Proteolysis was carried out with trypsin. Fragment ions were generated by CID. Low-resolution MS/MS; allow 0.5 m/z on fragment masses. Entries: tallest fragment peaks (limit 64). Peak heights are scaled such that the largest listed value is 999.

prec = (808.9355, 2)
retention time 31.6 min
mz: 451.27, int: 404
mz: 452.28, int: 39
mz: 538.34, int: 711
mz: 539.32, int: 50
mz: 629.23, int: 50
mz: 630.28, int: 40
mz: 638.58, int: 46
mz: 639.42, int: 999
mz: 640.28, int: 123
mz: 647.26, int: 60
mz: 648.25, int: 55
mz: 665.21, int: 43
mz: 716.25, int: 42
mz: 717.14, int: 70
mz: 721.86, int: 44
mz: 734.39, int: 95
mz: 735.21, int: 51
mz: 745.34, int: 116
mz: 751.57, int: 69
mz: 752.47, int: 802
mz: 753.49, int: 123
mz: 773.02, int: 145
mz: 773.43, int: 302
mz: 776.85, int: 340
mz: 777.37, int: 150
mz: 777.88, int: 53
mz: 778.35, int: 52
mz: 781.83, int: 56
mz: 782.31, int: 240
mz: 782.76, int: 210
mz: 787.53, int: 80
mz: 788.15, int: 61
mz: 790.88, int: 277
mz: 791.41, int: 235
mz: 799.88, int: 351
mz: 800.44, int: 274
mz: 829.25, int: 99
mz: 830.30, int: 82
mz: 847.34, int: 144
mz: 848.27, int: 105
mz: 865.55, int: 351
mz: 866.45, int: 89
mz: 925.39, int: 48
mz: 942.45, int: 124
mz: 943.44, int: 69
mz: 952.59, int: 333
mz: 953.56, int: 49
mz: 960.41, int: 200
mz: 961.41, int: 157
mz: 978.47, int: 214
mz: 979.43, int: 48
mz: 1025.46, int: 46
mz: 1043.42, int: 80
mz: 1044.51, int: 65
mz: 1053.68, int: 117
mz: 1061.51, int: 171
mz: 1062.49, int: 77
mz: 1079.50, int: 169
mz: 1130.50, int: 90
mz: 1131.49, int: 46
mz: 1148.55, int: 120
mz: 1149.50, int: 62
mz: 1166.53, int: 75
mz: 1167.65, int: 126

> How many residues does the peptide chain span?
13 amino acid residues.

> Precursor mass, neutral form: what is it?
Result 1615.856 Da; calc: (m/z − 1.00728) × 2.

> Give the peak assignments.
451.27 → y1
538.34 → y2
639.42 → y3
752.47 → y4
865.55 → y5
952.59 → y6
1053.68 → y7
1167.65 → y8
721.86 → y11++
665.21 → b7
978.47 → b10
1079.50 → b11
1166.53 → b12
647.26 → b7-H2O
847.34 → b9-H2O
960.41 → b10-H2O
1061.51 → b11-H2O
1148.55 → b12-H2O
734.39 → y4-H2O or b8-H2O
799.88 → prec-H2O++
452.28 → y1 M+1
539.32 → y2 M+1
640.28 → y3 M+1
753.49 → y4 M+1
866.45 → y5 M+1
953.56 → y6 M+1
979.43 → b10 M+1

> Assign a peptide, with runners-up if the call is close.
- SSSSTNTSLLTSK[TMTpro], probability 99%

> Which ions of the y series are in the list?
y1, y2, y3, y4, y5, y6, y7, y8 and y11.

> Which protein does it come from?
CDKN2A-interacting protein (CDKN2AIP, Q9NXV6), residues 349 to 361.

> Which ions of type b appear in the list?
b7, b10, b11 and b12.